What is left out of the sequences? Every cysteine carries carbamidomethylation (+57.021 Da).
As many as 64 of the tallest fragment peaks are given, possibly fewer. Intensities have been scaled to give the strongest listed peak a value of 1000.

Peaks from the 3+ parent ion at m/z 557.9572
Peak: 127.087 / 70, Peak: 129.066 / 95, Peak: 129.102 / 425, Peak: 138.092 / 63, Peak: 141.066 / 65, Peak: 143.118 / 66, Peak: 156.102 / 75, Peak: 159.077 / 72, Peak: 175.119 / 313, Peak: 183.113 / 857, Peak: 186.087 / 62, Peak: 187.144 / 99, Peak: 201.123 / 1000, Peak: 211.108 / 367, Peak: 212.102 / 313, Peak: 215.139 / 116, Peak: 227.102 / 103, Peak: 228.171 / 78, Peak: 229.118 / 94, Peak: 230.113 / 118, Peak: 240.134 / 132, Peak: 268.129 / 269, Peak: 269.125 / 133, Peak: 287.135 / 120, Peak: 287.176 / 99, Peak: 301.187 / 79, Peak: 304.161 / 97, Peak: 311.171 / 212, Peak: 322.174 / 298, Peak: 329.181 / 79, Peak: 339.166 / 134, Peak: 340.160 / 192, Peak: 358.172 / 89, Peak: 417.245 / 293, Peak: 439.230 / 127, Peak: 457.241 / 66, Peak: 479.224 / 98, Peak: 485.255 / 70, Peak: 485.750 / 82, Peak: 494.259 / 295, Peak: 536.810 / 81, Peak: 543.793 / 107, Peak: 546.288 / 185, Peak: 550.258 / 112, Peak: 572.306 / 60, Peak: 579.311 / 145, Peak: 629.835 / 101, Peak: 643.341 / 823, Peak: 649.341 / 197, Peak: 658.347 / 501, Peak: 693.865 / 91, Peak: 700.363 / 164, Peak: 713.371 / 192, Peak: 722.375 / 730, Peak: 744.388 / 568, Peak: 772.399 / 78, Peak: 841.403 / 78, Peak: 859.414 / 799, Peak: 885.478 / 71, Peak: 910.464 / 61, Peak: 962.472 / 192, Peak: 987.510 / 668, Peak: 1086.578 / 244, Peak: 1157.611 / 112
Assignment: EVGAGTAVKDTPEIER (99%)
Modifications: none; Elemental formula: C70H118N20O27; Monoisotopic mass: 1670.8475 Da; Intensity explained: 73%; Bond coverage: 14 of 15; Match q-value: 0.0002; Precursor neutral mass: 1670.850 Da; Order not fixed by the main ion series: E1-V2
Fragment annotation: 175.119 [y1], 304.161 [y2], 417.245 [y3], 546.288 [y4], 643.341 [y5], 322.174 [y5^2], 744.388 [y6], 859.414 [y7], 987.510 [y8], 494.259 [y8^2], 1086.578 [y9], 543.793 [y9^2], 1157.611 [y10], 579.311 [y10^2], 629.835 [y11^2], 658.347 [y12^2], 693.865 [y13^2], 722.375 [y14^2], 229.118 [b2], 287.135 [y2-NH3], 841.403 [y7-H2O], 485.255 [y8-H2O^2], 485.750 [y8-NH3^2], 649.341 [y12-H2O^2], 713.371 [y14-H2O^2], 211.108 [b2-H2O], 268.129 [b3-H2O], 339.166 [b4-H2O], 910.464 [b10-H2O], 201.123 [a2], 129.066 [int GA], 141.066 [int GT-H2O], 159.077 [int GT], 186.087 [int GAG], 212.102 [int AGT-H2O], 227.102 [int PE], 228.171 [int VK], 230.113 [int AGT], 329.181 [int GTAV]

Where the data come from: organism=Sus scrofa domesticus. Sample details: material: decellularized heart extracellular matrix hydrogel. The digestion used trypsin. Fragmentation was carried out by HCD, with Q Exactive HF as the instrument.